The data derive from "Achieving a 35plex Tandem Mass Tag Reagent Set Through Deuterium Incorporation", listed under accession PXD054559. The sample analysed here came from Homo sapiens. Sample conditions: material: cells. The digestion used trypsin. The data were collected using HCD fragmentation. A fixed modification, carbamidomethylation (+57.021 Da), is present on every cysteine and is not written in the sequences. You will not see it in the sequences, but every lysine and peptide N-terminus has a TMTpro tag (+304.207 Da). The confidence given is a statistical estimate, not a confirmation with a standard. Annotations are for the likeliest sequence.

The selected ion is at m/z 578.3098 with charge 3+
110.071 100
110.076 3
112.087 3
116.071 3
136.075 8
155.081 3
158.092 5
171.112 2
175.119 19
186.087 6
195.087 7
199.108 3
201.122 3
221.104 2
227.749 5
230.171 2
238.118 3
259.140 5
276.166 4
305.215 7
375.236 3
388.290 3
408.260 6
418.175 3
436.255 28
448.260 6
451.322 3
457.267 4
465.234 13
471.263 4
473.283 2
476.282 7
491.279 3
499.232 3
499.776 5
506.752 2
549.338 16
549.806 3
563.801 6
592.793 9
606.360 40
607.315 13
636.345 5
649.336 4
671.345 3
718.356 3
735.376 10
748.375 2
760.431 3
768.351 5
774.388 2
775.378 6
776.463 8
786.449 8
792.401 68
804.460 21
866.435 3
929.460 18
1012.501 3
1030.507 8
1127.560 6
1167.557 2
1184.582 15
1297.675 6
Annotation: immonium H at 110.07, immonium R-NH3 at 112.09, int(GP) at 155.08, y1-NH3 at 158.09, int(IG) at 171.11, y1 at 175.12, int(GQ) at 186.09, int(HG) at 195.09, int(PT) at 199.11, int(TV) at 201.12, y2-NH3 at 259.14, y2 at 276.17, tag ion at 305.22, y3 at 375.24, a1 at 408.26, int(GQMT) at 418.18, b1 at 436.26, y8++ at 465.23, b6++ at 471.26, y4 at 476.28, b7++ at 499.78, y9-H2O++ at 506.75, b2 at 549.34, b8++ at 563.80, y11++ at 592.79, b3 at 606.36, y12++ at 649.34, y6-NH3 at 718.36, y6 at 735.38, y7-H2O at 774.39, y7-NH3 at 775.38, a5 at 776.46, b5-H2O at 786.45, y7 at 792.40, b5 at 804.46, y8 at 929.46, y9-H2O at 1012.50, y9 at 1030.51, y10 at 1127.56, y11-NH3 at 1167.56, y11 at 1184.58, y12 at 1297.68
Hits:
- MIGPTHGQMTVTR	0.99
Modified residues: only the fixed ones
Monoisotopic mass: 1731.9085 Da
Error: -0.5 ppm
Bond coverage: 12 of 12
From protein: Tyrosine-protein kinase JAK1 (JAK1, P23458)
Organism: Homo sapiens
Apparently also in the isolation window: SCTDVTEYAVQR/3 at m/z 578.29, with y4 at 473.28, y5 at 636.35, b4 at 768.35, y7 at 866.44